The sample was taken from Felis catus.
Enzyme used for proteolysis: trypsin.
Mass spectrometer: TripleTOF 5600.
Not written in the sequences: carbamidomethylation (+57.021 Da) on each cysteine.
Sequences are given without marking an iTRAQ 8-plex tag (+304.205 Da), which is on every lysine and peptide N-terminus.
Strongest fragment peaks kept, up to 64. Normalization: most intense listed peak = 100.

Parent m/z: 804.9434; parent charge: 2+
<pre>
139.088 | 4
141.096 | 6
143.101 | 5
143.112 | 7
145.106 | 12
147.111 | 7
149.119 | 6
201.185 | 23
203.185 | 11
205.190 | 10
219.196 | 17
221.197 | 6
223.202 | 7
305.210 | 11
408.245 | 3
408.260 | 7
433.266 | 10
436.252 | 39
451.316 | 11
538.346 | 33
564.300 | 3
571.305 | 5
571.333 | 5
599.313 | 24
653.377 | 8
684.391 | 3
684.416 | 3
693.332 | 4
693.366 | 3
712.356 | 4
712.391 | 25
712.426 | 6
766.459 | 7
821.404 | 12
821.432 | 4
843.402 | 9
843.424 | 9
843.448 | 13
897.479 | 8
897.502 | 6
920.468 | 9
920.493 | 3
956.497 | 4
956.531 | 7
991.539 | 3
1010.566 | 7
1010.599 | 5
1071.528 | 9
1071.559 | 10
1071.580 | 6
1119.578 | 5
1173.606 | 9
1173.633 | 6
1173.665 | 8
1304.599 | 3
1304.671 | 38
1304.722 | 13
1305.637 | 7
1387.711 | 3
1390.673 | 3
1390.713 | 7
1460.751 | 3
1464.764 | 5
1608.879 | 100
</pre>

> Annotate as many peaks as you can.
y1 +K: 451.32
y2 +S: 538.35
y3 +D: 653.38
y4 +L: 766.46
y5 +M: 897.50
y6 +L: 1010.60
y7 +Y: 1173.63
b1 +M: 436.25
b2 +Y: 599.31
b3 +L: 712.39
b4 +M: 843.45
b5 +L: 956.53
b6 +D: 1071.56
a1: 408.26
a2: 571.33
a3: 684.42
tag ion: 305.21

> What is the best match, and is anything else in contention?
MYLMLDSK
Assignment confidence: very high